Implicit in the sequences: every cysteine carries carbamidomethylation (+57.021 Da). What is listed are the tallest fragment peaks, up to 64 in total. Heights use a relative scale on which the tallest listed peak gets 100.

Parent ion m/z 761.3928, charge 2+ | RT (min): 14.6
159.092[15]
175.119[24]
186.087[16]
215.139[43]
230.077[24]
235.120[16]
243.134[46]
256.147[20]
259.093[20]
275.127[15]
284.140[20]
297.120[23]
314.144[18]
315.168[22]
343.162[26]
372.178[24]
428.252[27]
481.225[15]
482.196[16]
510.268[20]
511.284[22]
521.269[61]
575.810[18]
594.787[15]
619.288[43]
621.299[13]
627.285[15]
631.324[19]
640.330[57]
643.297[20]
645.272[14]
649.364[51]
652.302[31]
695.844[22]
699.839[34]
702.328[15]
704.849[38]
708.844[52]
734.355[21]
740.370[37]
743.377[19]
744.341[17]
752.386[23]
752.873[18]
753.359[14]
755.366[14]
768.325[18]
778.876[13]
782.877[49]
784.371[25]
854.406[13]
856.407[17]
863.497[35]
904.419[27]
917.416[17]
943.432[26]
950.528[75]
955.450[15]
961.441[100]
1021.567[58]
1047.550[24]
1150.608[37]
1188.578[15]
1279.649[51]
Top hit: IEEEASTLKGSTTR
Reliability: very high
Mass error: +1.9 ppm
Explained intensity: 42%
Bond coverage: 9 of 13
Annotated peaks:
175.119: y1
215.139: a2
243.134: b2
259.093: internal EE
372.178: b3
511.284: y10^2+
521.269: y5
575.810: y11^2+
631.324: y12-H2O^2+
640.330: y12^2+
649.364: y6
695.844: y13-H2O^2+
704.849: y13^2+
752.386: precursor-H2O^2+
752.873: precursor-NH3^2+
863.497: y8
950.528: y9
1021.567: y10
1150.608: y11
1279.649: y12

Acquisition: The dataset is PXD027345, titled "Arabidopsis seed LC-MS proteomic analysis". The sample is from Arabidopsis thaliana. Recorded for this sample: strain: Columbia-0; material: germinating seeds; genotype: wild type; extract: total protein, chloroform/methanol precipitation, tryptic digest. The digesting enzyme was trypsin. Fragmentation: HCD; instrument: Q Exactive HF.